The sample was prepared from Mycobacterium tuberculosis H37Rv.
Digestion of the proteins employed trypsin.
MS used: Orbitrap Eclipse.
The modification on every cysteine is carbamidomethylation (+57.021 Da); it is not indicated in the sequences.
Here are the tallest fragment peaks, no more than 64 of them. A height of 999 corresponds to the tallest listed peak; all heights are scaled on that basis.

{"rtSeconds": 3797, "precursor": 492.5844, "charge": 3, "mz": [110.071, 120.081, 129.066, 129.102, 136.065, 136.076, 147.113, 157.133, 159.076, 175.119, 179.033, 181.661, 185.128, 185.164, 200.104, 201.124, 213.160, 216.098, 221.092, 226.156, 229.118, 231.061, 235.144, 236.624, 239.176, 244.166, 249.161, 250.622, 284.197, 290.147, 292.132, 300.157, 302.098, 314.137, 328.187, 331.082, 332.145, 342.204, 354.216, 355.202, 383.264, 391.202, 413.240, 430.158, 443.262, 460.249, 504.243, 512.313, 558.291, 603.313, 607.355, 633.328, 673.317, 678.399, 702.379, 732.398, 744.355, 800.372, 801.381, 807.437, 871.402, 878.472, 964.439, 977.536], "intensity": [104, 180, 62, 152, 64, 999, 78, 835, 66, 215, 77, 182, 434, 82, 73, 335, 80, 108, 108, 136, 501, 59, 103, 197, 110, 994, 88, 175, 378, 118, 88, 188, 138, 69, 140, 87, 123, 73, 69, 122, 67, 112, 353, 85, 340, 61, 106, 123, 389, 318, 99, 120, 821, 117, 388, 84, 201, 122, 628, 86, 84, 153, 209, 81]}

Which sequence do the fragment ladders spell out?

In neutral form, the 3+ precursor at m/z 492.5844 has a mass of 1474.731 Da.

y ladder, starting at 19.018 for water plus a proton, read from the C-terminus:
y1 147.113: +128.095 = K
y2 244.166: +97.053 = P
y4 443.262: +199.096 = a gap (could be A + Q, in either order)
y5 558.291: +115.029 = D
y6 673.317: +115.026 = D
y7 744.355: +71.038 = A
y8 801.381: +57.026 = G
y9 964.439: +163.058 = Y
Gap from the last y ion to MH+: 511.30 = a stretch of undetermined residues

The b-ion series, read from the N-terminus, with a start of 1.007 (one proton):
b2 185.128: +184.121 = a gap (could be A + L/I, in either order)
b3 284.197: +99.069 = V
b4 413.240: +129.043 = E
b5 512.313: +99.073 = V
b7 732.398: +220.085 = a gap (could be G + Y, in either order)

From these steps alone: (184.121 Da)VEVYGADD(199.096 Da)PK.

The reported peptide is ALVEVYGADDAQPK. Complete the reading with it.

AL weighs 184.121, for the gap of 184.121.
AQ weighs 199.096, for the gap of 199.096.
Whole peptide: calculated 1474.730 Da, measured 1474.731.

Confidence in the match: 99%
Peak identities:
129.07 internal GA
129.10 y1-H2O
136.08 imm(Y)
147.11 y1
157.13 a2
185.13 b2
185.16 internal LV-CO
200.10 internal AQ
201.12 internal VE-CO
213.16 internal LV
221.09 internal YG
226.16 y2-H2O
229.12 internal VE
231.06 internal DD
244.17 y2
284.20 b3
292.13 internal YGA
302.10 internal ADD
328.19 internal VEV
342.20 internal LVE
354.22 y3-H2O
355.20 y3-NH3
413.24 b4
430.16 internal DDAQ
443.26 y4
512.31 b5
558.29 y5
673.32 y6
732.40 b7
744.36 y7
801.38 y8
964.44 y9
Likely co-fragmented peptide: ALVVVVDDR (2+), giving y1 175.12, y2 290.15, b4 383.26, y4 504.24, y5 603.31, y6 702.38